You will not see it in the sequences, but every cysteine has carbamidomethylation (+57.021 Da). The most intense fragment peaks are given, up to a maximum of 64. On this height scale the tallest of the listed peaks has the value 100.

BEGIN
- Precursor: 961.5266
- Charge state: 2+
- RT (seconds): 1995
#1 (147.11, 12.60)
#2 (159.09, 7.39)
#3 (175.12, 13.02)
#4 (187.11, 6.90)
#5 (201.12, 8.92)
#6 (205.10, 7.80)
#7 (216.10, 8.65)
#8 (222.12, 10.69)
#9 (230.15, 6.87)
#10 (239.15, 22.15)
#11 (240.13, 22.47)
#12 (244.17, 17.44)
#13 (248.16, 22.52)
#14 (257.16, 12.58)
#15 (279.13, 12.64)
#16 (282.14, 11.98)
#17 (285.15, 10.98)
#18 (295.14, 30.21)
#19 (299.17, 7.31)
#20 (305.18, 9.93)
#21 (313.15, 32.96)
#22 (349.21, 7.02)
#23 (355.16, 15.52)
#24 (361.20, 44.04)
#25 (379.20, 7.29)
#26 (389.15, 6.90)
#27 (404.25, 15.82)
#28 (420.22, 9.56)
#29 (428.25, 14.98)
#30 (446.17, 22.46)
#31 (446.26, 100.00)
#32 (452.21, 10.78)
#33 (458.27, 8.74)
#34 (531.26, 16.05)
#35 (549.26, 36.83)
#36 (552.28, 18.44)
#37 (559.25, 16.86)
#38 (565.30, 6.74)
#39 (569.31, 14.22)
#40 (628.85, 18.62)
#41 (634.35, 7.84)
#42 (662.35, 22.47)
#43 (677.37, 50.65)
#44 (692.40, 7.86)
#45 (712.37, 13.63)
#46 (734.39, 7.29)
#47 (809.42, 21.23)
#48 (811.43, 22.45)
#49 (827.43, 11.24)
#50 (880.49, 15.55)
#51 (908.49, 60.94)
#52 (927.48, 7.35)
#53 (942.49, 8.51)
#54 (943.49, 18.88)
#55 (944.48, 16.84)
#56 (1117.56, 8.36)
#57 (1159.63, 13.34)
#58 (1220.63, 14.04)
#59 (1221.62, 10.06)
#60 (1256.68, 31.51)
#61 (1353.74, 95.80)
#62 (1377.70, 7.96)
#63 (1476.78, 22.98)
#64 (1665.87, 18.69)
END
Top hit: KQPSQPPPQEIFVPTTK, 0.99
Modified residues: none
Chemical formula: C88H140N22O26
Mass error: +4.0 ppm
Matched intensity: 60%
Backbone bonds with an ion: 11 of 16
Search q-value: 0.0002
Source protein: Small proline-rich protein 3 (SPRR3, Q9UBC9)
Protein's organism: Homo sapiens
Cleavage: one end was not made by the enzyme
Residues whose order the peaks leave open: K1-Q2, P3-Q5, P8-E10
Peak identities:
- 446.26: y4
- 1353.74: y12
- 677.37: y12(2+)
- 549.26: int. PPPQE
- 313.15: int. QPS
- 1256.68: y11
- 295.14: int. QPS-H2O
- 1476.78: b13
- 248.16: y2
- 240.13: b2-NH3
- 662.35: int. PPPQEI
- 239.15: b2-H2O
- 1665.87: y15
- 628.85: y11(2+)
- 552.28: b5-NH3
- 355.16: int. PQE
- 428.25: y4-H2O
- 569.31: b5
- 712.37: int. PPQEIF
- 1159.63: y10
- 147.11: y1
- 257.16: b2
- 452.21: int. PPQE
- 420.22: int. QPPP
- 216.10: int. SQ
- 1117.56: b10
- 1377.70: b12
- 692.40: y6
- 349.21: y3
- 230.15: y2-H2O
- 565.30: int. PPQEI

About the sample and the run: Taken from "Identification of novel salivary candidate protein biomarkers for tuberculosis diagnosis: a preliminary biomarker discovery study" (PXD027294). The sample derives from Homo sapiens. Recorded for this sample: material: saliva. Protease used: trypsin. The mass spectrometer used was Q Exactive, with HCD as the fragmentation method.